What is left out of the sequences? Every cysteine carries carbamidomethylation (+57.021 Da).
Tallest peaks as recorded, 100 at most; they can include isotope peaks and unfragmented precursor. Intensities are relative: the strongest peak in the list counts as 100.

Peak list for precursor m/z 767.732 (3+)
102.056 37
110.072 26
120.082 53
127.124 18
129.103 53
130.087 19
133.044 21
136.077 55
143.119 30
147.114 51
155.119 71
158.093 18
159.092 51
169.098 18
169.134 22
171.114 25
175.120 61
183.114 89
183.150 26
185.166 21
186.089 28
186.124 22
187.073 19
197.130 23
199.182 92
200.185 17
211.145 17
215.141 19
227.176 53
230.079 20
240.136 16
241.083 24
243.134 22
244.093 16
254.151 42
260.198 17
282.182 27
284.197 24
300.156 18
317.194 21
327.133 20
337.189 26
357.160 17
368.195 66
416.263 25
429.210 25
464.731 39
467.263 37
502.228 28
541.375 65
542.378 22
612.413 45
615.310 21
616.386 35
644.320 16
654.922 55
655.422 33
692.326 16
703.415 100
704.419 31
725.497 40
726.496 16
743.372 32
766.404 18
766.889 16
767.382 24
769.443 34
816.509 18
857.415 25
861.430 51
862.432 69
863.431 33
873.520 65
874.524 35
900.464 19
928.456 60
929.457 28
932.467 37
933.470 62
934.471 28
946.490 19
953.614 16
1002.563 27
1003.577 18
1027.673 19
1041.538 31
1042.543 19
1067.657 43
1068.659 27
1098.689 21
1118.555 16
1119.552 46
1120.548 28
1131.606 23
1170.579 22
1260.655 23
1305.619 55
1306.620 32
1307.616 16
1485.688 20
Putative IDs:
  RTEDLQNALEEEGISSLVAAR [high, 99%]
Matched intensity: 28%
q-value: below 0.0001
Organism: Candida albicans
Measured neutral mass: 2300.174 Da
Peaks accounted for: 703.415 y7, 873.520 y9, 175.120 y1, 928.456 b8, 464.731 b8^2, 102.056 immonium E, 874.524 y9 M+1, 616.386 y6, 743.372 b6, 704.419 y7 M+1, 1041.538 b9, 502.228 b4, 929.457 b8 M+1, 1002.563 y10, 857.415 b7, 429.210 b7^2, 416.263 y4, 284.197 internal LVA, 1260.655 y12, 1131.606 y11, 1170.579 b10, 317.194 y3, 615.310 b5, 1485.688 b13, 900.464 a8, 1042.543 b9 M+1, 300.156 internal EGI, 158.093 y1-17

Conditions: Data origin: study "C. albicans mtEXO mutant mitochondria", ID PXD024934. Organism: Candida albicans. Sample conditions: material: isolated mitochondria; extract: FASP trypsin digest. Proteins were cut into peptides with trypsin. Instrument: LTQ Orbitrap Elite; fragmentation: HCD.